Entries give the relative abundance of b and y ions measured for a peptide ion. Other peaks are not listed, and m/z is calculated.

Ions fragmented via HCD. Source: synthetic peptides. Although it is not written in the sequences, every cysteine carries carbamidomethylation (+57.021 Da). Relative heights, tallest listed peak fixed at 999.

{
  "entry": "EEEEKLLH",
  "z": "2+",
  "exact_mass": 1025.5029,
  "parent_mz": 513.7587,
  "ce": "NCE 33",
  "peaks": {"156.08": [999, "y1"], "259.09": [160, "b2"], "269.16": [220, "y2"], "320.19": [20, "y5²⁺"], "382.24": [150, "y3"], "384.72": [30, "y6²⁺"], "388.14": [20, "b3"], "449.24": [50, "y7²⁺"], "510.34": [130, "y4"], "639.38": [110, "y5"], "645.27": [30, "b5"], "758.36": [70, "b6"], "768.43": [210, "y6"], "871.44": [40, "b7"], "897.47": [50, "y7"]}
}

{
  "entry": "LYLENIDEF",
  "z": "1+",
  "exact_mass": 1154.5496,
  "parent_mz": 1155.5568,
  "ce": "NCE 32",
  "peaks": {"166.09": [30, "y1"], "277.15": [999, "b2"], "295.13": [20, "y2"], "390.24": [240, "b3"], "410.16": [30, "y3"], "519.28": [150, "b4"], "523.24": [20, "y4"], "633.32": [190, "b5"], "746.41": [80, "b6"], "861.44": [20, "b7"]}
}

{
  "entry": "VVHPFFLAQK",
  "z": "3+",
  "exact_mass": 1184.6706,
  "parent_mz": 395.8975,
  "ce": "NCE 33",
  "peaks": {"147.11": [659, "y1"], "168.61": [10, "b3²⁺"], "199.14": [30, "b2"], "217.13": [320, "b4²⁺"], "230.15": [20, "y4²⁺"], "275.17": [290, "y2"], "336.20": [999, "b3"], "346.21": [839, "y3"], "425.74": [50, "y7²⁺"], "433.26": [120, "b4"], "459.29": [549, "y4"], "494.27": [30, "y8²⁺"], "580.32": [420, "b5"], "606.36": [230, "y5"], "727.39": [200, "b6"], "753.43": [120, "y6"], "840.48": [20, "b7"], "850.48": [579, "y7"]}
}

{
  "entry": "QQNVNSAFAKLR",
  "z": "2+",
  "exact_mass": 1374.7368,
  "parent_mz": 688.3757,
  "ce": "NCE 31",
  "peaks": {"175.12": [208, "y1"], "257.12": [208, "b2"], "288.20": [166, "y2"], "371.17": [83, "b3"], "416.30": [125, "y3"], "453.76": [62, "y8²⁺"], "470.24": [42, "b4"], "487.34": [166, "y4"], "503.30": [62, "y9²⁺"], "560.32": [104, "y10²⁺"], "624.35": [62, "y11²⁺"], "634.40": [229, "y5"], "705.44": [229, "y6"], "792.47": [437, "y7"], "906.52": [999, "y8"], "1005.58": [229, "y9"], "1119.63": [583, "y10"], "1247.69": [21, "y11"]}
}

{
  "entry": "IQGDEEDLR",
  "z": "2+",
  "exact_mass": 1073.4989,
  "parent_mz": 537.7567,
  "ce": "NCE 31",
  "peaks": {"175.12": [160, "y1"], "242.15": [240, "b2"], "288.20": [310, "y2"], "299.17": [40, "b3"], "403.23": [70, "y3"], "481.21": [80, "y8²⁺"], "532.27": [110, "y4"], "661.32": [120, "y5"], "776.34": [30, "y6"], "833.36": [999, "y7"], "961.42": [160, "y8"]}
}

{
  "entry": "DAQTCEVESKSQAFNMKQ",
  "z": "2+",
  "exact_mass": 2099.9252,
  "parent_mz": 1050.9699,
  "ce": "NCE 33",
  "peaks": {"147.08": [280, "y1"], "187.07": [190, "b2"], "275.17": [999, "y2"], "315.13": [390, "b3"], "406.21": [180, "y3"], "416.18": [360, "b4"], "520.25": [240, "y4"], "576.21": [90, "b5"], "667.32": [180, "y5"], "705.25": [180, "b6"], "738.36": [160, "y6"], "953.45": [140, "y8"], "1168.58": [170, "y10"], "1297.62": [90, "y11"]}
}